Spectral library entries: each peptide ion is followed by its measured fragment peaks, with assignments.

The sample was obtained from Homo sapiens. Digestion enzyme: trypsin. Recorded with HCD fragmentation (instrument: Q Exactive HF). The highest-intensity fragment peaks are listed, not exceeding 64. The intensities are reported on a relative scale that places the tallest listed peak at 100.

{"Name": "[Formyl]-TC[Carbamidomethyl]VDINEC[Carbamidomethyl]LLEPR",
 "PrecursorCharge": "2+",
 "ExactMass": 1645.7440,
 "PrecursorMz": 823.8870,
 "mz_array": [120.08,129.10,136.08,143.12,147.11,175.12,187.14,197.13,199.18,201.12,212.10,215.14,227.18,233.16,235.11,239.11,242.15,272.07,272.17,290.08,298.14,389.15,401.22,442.14,465.18,486.16,504.17,578.27,601.33,617.27,670.38,671.37,739.39,747.45,747.94,758.41,767.39,787.41,795.44,812.51,813.00,813.48,866.43,870.49,916.46,926.50,927.02,927.50,928.46,932.47,976.52,984.53,994.51,1023.48,1030.50,1040.54,1041.58,1045.55,1046.56,1108.54,1143.60,1201.70,1202.67,1258.63],
 "intensity_array": [55,26,27,21,19,33,13,14,33,13,13,19,21,15,13,13,17,13,100,41,16,18,29,13,16,21,22,13,16,13,23,16,14,31,23,20,15,21,15,22,22,14,14,15,16,42,15,66,21,16,14,37,17,25,57,13,20,18,19,18,21,56,29,33],
 "annotation": ["","","","","","y1","","","","","","","","","","","","b2-H2O","y2","b2","","b3","y3","","","b4-H2O","b4","","","b5","","","","","","","","y6","","","","","","","y7","","","","","","","","","","y8","","","","","","y9","","","y10"]}
Posterior probability: 0.90

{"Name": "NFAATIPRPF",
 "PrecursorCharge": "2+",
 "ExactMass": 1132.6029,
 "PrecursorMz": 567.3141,
 "mz_array": [84.05,84.08,86.10,87.06,88.04,101.07,102.06,110.07,120.08,129.10,130.07,130.09,136.08,143.12,147.11,159.09,171.15,173.13,175.09,175.12,185.17,187.11,187.15,197.13,199.18,201.12,209.53,215.10,215.14,217.10,217.14,229.12,234.12,237.14,245.09,254.16,262.12,263.14,274.12,315.16,316.13,333.16,334.17,461.25,487.24,499.27,515.28,516.30,574.33,594.30,628.35,629.38,644.39,689.38,730.43,761.41,783.45,788.49,801.47,807.45,854.49,872.50,921.51,1029.55],
 "intensity_array": [6,9,100,10,18,7,5,7,61,13,11,4,19,7,8,5,6,4,7,16,5,16,7,4,4,18,4,5,5,15,5,4,87,5,7,10,53,11,9,7,13,41,5,6,5,11,4,54,6,4,5,17,9,7,44,4,5,5,50,6,4,80,10,8],
 "annotation": ["","","L/I immonium","a1","","","","","F immonium","","","","","","","","","","","","","","int. TI-CO","int. TI-H2O","","","","","int. TI","","","","a2","","b2-NH3","int. PR","b2","y2","","","b3-NH3","b3","","","b5-H2O","y4-NH3","","y4","","","","y5","","","y6","","y7-H2O","","y7","","y8-H2O","y8","",""]}
Posterior probability: 0.99